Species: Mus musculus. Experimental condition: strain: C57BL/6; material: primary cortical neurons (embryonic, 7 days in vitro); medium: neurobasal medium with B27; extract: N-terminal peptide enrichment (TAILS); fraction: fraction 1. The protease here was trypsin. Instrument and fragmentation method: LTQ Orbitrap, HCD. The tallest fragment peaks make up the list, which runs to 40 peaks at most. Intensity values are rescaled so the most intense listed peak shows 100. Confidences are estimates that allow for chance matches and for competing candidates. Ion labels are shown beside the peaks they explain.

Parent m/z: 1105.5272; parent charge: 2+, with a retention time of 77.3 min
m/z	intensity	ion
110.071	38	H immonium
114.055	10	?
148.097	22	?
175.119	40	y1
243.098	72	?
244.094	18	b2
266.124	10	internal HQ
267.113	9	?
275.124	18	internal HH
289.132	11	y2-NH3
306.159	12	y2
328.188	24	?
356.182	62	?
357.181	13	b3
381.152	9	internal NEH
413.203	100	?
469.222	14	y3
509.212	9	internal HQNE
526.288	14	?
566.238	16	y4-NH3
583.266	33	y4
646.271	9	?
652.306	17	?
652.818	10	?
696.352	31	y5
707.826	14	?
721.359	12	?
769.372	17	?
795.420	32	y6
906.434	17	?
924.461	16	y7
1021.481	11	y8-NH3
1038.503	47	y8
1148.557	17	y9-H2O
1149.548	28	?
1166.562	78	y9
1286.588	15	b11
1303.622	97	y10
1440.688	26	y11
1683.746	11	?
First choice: (carb)-AELGLNEHHQNEVINYMR
Chance of being right: 80%